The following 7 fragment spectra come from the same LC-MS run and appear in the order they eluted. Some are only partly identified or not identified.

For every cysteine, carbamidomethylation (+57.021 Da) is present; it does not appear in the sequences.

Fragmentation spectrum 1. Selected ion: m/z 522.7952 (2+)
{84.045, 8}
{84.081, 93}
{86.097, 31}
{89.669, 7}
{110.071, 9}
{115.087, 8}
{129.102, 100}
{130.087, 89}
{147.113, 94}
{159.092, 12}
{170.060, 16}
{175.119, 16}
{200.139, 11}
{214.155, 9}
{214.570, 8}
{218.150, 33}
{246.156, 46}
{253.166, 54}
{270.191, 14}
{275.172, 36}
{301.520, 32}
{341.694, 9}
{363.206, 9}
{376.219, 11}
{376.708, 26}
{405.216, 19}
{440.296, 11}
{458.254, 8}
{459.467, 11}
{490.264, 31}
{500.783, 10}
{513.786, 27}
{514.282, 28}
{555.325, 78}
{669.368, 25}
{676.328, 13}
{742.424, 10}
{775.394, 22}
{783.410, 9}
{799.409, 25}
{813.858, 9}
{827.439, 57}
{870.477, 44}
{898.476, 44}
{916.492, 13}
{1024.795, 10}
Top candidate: LRVADNTGAK
Match probability: 99%
Molecular formula: C43H77N15O15
Monoisotopic mass: 1043.5724 Da
Bond coverage: 8 of 9
Organism: Streptomyces peucetius
Assignments: 129.102 (y(1)-H2O), 147.113 (y(1)), 84.081 (Imm-K-NH3), 130.087 (y(1)-NH3), 555.325 (b(5)), 827.439 (b(8)), 253.166 (b(2)-NH3), 870.477 (a(9)), 898.476 (b(9)), 275.172 (y(3)), 218.150 (y(2)), 86.097 (Imm-L/I), 490.264 (y(5)), 514.282 (parent-NH3²⁺), 513.786 (parent-H2O²⁺), 376.708 (b(7)-H2O²⁺), 669.368 (b(6)), 775.394 (y(8)), 405.216 (b(8)-H2O²⁺), 270.191 (b(2)), 676.328 (y(7)), 376.219 (y(4)), 200.139 (y(2)-H2O), 440.296 (b(4))

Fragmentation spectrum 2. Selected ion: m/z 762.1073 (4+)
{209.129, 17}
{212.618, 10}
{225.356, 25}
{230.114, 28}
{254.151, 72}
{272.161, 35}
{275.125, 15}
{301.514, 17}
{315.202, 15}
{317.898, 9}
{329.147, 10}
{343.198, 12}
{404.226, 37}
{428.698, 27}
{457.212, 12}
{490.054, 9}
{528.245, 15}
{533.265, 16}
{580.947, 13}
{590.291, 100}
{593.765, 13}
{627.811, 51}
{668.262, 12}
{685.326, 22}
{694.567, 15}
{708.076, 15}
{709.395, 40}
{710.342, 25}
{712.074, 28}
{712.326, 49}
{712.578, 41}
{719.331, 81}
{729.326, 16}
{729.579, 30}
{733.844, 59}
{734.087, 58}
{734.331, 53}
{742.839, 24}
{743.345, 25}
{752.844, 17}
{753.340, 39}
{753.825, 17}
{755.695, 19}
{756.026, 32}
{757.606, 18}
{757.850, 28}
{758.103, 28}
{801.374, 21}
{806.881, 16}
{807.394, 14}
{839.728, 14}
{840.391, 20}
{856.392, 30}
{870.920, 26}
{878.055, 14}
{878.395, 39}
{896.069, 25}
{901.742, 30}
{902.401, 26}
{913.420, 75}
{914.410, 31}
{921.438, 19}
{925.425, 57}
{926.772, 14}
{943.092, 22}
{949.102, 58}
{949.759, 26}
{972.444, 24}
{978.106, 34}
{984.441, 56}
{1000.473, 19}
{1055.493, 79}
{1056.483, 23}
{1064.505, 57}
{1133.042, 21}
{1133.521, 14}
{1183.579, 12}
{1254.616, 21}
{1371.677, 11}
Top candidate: LSAAADDHHGASATGAKDDAKAAGHEGEAASR
Match probability: 99%
Molecular formula: C122H193N43O49
Monoisotopic mass: 3044.3932 Da
Bond coverage: 25 of 31
Assignments: 590.291 (y(6)), 719.331 (y(7)), 1055.493 (y(11)), 913.420 (y(9)), 254.151 (b(3)-H2O), 733.844 (y(15)-H2O²⁺), 949.102 (y(30)³⁺), 1064.505 (y(23)²⁺), 925.425 (y(29)³⁺), 984.441 (y(10)), 734.331 (y(15)-NH3²⁺), 627.811 (y(13)²⁺), 712.326 (y(30)⁴⁺ 13C), 712.578 (y(30)⁴⁺ 13C2), 878.395 (y(27)³⁺ 13C), 404.226 (y(4)), 272.161 (b(3)), 978.106 (y(31)³⁺), 756.026 (y(24)³⁺ 13C), 901.742 (y(28)³⁺), 856.392 (y(8)), 757.850 (parent-NH3⁴⁺), 758.103 (parent-NH3⁴⁺ 13C), 712.074 (y(30)⁴⁺), 230.114 (int(SAA)), 428.698 (y(8)²⁺), 870.920 (y(18)²⁺), 743.345 (y(15)²⁺ 13C), 742.839 (y(15)²⁺), 685.326 (y(14)²⁺), 801.374 (y(25)³⁺), 1254.616 (y(13)), 1133.042 (y(24)²⁺), 921.438 (y(19)²⁺), 1000.473 (y(21)²⁺), 755.695 (y(24)³⁺), 757.606 (parent-H2O⁴⁺), 806.881 (y(16)²⁺), 533.265 (y(5)), 275.125 (int(HH)), 315.202 (a(4)), 528.245 (y(11)²⁺), 878.055 (y(27)³⁺), 839.728 (y(26)³⁺), 593.765 (b(13)-H2O²⁺), 580.947 (y(18)³⁺), 343.198 (b(4)), 1183.579 (y(12)), 457.212 (y(9)²⁺), 329.147 (int(AAAD))

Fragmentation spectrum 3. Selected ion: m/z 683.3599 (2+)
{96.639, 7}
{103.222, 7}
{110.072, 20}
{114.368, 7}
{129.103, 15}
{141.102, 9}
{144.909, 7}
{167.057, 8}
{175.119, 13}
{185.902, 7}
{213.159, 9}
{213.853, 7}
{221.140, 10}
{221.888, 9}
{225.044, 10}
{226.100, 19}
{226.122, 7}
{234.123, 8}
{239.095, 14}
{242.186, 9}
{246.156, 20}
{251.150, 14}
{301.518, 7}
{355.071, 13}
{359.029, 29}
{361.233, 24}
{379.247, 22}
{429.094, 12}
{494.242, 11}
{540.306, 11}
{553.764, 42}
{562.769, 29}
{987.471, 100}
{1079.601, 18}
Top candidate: KLHPEVAESEAR
Match probability: 90%
Molecular formula: C58H96N18O20
Monoisotopic mass: 1364.7048 Da
Bond coverage: 4 of 11
Assignments: 987.471 (y(9)), 553.764 (y(10)-H2O²⁺), 562.769 (y(10)²⁺), 361.233 (b(3)-H2O), 379.247 (b(3)), 110.072 (Imm-H), 246.156 (y(2)), 251.150 (int(LH)), 175.119 (y(1)), 494.242 (y(9)²⁺), 242.186 (b(2))

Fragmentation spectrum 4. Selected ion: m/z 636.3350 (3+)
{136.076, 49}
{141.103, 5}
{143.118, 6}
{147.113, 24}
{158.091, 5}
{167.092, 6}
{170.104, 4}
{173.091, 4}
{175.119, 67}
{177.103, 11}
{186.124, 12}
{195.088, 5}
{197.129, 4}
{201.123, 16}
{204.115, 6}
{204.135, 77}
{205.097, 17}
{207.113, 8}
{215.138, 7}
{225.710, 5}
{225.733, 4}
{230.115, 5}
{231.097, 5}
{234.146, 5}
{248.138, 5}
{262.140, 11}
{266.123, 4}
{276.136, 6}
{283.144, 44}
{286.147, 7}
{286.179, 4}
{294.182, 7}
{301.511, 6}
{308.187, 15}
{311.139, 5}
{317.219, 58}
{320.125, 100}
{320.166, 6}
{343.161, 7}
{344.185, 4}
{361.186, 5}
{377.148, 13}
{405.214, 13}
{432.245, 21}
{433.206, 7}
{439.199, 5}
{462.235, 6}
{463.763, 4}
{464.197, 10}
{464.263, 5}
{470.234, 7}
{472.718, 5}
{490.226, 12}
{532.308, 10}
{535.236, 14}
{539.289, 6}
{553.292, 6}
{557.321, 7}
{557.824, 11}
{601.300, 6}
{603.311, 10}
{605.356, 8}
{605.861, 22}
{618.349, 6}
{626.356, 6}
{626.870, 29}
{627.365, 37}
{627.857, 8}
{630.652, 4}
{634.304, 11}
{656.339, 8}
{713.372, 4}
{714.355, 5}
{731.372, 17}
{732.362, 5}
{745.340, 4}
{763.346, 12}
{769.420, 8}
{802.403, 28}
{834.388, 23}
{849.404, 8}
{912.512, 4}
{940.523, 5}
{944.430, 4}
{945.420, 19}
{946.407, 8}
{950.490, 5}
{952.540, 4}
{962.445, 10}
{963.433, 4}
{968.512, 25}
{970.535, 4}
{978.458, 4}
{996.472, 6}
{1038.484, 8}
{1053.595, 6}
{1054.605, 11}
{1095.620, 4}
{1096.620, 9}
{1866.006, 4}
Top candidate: QREEIIAAGHAQIEADR
Match probability: 75%
Competing matches: QREEIIAAGHAQLEADR (confidence 10%)
Assignments, taking the likeliest candidate: 175.119 (y(1)), 802.403 (y(7)), 968.512 (b(9)), 731.372 (y(6)), 490.226 (y(4)), 603.311 (y(5)), 656.339 (b(5)), 769.420 (b(6)), 470.234 (y(8)²⁺), 996.472 (y(9)), 553.292 (b(10)²⁺), 714.355 (y(6)-NH3), 940.523 (a(9)), 361.186 (y(3)), 158.091 (y(1)-NH3), 950.490 (b(9)-H2O), 713.372 (y(6)-H2O), 978.458 (y(9)-H2O), 630.652 (parent-NH3³⁺)

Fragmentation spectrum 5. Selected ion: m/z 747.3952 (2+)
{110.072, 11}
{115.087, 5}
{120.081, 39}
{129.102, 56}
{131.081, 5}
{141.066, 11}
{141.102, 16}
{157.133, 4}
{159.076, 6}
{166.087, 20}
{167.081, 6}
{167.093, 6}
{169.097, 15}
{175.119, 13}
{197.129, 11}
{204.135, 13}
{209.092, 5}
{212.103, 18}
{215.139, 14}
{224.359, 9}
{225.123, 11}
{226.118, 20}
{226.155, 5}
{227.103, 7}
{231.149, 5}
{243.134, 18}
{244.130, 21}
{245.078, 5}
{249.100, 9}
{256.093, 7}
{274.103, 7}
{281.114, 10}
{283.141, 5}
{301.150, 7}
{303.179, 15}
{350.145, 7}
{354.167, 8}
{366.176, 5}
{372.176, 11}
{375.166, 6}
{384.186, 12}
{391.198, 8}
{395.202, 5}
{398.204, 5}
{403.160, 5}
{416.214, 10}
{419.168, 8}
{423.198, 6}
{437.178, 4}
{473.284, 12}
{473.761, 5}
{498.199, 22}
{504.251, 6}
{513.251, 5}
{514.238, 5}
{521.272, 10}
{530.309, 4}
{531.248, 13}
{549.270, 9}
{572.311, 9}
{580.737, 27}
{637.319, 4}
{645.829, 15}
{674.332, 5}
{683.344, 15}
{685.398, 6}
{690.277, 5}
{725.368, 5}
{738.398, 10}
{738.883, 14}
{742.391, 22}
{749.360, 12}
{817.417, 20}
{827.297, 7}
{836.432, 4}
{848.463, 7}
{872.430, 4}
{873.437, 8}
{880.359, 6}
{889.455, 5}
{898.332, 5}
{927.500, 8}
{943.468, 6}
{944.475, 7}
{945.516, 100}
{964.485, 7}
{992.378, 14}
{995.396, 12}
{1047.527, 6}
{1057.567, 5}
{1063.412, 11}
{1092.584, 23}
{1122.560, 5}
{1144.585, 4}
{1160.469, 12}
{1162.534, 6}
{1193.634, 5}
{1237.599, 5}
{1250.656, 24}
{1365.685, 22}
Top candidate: KDGTFPYLRPDGK
Match probability: 99%
Molecular formula: C68H104N18O20
Monoisotopic mass: 1492.7674 Da
Bond coverage: 11 of 12
Organism: Streptomyces peucetius
Assignments: 945.516 (y(8)), 129.102 (y(1)-H2O), 120.081 (Imm-F), 1250.656 (y(11)), 1092.584 (y(9)), 742.391 (int(PYLRPD)), 1365.685 (y(12)), 244.130 (b(2)), 226.118 (b(2)-H2O), 645.829 (b(11)²⁺), 683.344 (y(12)²⁺), 738.883 (parent-NH3²⁺), 204.135 (y(2)), 384.186 (b(4)-H2O), 521.272 (a(5)), 416.214 (y(4)), 572.311 (y(5)), 549.270 (b(5)), 927.500 (y(8)-H2O), 256.093 (int(DGT-H2O)), 227.103 (b(2)-NH3), 848.463 (y(7)), 301.150 (b(3)), 274.103 (int(DGT)), 685.398 (y(6)), 674.332 (b(12)²⁺), 1193.634 (y(10)), 283.141 (b(3)-H2O), 398.204 (y(4)-H2O), 530.309 (int(PYLR)), 637.319 (b(11)-NH3²⁺)

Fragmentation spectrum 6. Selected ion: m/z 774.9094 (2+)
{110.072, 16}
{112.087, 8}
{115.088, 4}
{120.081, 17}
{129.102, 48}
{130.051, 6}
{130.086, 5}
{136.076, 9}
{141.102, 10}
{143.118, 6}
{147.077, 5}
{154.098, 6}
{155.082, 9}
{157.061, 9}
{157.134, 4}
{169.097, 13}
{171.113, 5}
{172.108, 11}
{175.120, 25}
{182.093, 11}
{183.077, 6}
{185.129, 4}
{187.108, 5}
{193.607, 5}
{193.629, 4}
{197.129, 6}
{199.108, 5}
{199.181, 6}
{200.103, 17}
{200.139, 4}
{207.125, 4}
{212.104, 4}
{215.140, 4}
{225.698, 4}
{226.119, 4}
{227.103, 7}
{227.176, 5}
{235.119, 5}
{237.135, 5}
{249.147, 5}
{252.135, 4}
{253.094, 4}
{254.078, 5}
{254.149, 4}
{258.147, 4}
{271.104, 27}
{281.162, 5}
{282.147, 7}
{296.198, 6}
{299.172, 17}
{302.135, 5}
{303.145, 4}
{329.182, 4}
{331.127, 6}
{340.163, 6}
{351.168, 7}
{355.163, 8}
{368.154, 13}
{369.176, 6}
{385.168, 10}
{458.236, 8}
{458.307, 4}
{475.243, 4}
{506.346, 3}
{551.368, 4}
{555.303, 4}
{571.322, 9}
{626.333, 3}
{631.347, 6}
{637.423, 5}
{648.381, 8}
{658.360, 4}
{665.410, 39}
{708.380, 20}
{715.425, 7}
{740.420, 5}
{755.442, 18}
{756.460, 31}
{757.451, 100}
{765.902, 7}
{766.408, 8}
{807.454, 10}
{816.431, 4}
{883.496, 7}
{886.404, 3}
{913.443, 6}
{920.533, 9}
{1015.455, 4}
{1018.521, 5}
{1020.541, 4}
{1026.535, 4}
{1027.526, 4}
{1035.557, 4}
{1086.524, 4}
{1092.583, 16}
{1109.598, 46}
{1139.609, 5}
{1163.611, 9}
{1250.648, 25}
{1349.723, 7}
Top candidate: QAVSAGDIVHLRPAD
Match probability: 99%
Molecular formula: C66H109N21O22
Monoisotopic mass: 1547.8056 Da
Bond coverage: 11 of 14
Assignments: 1250.648 (y(12)), 708.380 (y(6)), 200.103 (b(2)), 299.172 (b(3)), 1092.583 (y(10)), 110.072 (Imm-H), 172.108 (a(2)), 182.093 (b(2)-H2O), 807.454 (y(7)), 920.533 (y(8)), 1163.611 (y(11)), 571.322 (y(5)), 458.236 (y(4)), 766.408 (parent-H2O²⁺ 13C), 112.087 (Imm-R-NH3), 282.147 (b(3)-NH3), 765.902 (parent-H2O²⁺), 1349.723 (y(13)), 183.077 (b(2)-NH3), 331.127 (int(SAGD)), 369.176 (b(4)-NH3), 302.135 (y(3)), 281.162 (b(3)-H2O), 329.182 (int(AVSA)), 1035.557 (y(9)), 258.147 (int(AVS))

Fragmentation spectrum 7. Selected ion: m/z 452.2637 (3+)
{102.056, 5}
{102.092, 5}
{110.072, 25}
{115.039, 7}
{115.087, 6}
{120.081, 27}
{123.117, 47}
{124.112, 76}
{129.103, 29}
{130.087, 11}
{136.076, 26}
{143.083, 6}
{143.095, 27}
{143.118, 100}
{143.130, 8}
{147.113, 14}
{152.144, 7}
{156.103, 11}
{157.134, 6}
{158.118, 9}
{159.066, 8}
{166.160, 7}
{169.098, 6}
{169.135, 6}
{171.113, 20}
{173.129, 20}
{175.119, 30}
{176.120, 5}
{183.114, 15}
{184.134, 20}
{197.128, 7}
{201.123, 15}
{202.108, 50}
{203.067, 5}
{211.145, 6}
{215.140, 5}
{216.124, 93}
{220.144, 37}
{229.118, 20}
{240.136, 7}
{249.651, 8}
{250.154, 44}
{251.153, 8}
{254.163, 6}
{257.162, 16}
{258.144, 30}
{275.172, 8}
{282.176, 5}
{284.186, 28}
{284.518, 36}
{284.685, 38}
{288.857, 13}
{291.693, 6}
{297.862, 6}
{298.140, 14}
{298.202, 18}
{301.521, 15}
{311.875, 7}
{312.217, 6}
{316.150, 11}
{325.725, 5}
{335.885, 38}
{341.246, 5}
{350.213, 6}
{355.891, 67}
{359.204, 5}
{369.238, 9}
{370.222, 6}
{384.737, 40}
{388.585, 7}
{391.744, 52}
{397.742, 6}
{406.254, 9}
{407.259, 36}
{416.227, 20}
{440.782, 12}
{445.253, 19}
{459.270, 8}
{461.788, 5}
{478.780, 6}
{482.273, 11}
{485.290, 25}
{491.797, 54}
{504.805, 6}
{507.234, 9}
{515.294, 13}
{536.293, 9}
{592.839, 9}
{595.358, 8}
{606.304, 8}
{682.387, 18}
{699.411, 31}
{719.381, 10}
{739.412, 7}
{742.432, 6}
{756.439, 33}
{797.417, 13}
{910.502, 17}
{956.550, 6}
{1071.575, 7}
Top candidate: GLLDSIPRLDQK
Match probability: 90%
Molecular formula: C59H103N17O19
Monoisotopic mass: 1353.7616 Da
Bond coverage: 6 of 11
Organism: Streptomyces peucetius
Assignments: 143.118 (a(2)), 756.439 (y(6)), 258.144 (y(2)-NH3), 129.103 (y(1)-H2O), 171.113 (b(2)), 257.162 (y(2)-H2O), 147.113 (y(1)), 130.087 (y(1)-NH3), 536.293 (y(9)²⁺), 592.839 (y(10)²⁺), 275.172 (y(2)), 739.412 (y(6)-NH3), 1071.575 (y(9)), 478.780 (y(8)²⁺), 956.550 (y(8))

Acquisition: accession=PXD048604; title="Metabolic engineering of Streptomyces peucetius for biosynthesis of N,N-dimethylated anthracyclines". The analysed material came from Streptomyces peucetius subsp. caesius. Cleavage enzyme: trypsin. Instrument used: Q Exactive HF. Fragmentation used: HCD.